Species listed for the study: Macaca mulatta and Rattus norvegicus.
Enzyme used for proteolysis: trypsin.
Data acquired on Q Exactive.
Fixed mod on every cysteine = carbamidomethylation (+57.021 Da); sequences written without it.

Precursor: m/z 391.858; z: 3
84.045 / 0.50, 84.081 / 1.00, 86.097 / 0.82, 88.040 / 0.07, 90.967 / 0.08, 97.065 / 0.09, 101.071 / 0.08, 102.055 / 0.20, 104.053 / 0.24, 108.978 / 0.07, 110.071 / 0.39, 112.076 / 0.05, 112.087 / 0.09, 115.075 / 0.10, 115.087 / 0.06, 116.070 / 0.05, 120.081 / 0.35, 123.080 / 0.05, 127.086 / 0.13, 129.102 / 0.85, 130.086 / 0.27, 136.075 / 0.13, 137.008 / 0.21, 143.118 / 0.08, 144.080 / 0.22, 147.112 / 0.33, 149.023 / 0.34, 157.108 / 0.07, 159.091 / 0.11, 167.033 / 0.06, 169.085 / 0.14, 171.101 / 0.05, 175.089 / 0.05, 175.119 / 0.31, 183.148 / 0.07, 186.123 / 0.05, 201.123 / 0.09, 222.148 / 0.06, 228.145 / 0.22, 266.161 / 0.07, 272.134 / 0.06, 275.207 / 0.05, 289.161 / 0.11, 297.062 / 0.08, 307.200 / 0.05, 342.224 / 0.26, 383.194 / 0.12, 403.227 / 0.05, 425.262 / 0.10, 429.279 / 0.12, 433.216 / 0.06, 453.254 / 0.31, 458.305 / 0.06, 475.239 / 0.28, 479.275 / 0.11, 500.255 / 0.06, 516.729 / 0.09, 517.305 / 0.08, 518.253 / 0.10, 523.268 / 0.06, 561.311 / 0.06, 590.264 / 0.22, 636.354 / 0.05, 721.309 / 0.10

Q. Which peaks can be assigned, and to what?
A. 175.119 (y1); 289.161 (y2); 475.239 (y3); 590.264 (y4); 721.309 (y5); 228.145 (b2); 453.254 (b4); 157.108 (y1-18); 272.134 (y2-17); 425.262 (a4); 84.045 (imm. Q-17); 88.040 (imm. D); 101.071 (imm. Q); 104.053 (imm. M); 112.087 (imm. R-17); 159.091 (imm. W)

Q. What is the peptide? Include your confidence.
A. RAPQMDWNR
Match confidence: very strong

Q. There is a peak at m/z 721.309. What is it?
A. The annotation at m/z 721.309 is y5, which stands for the last 5 residues (MDWNR), charge 1+.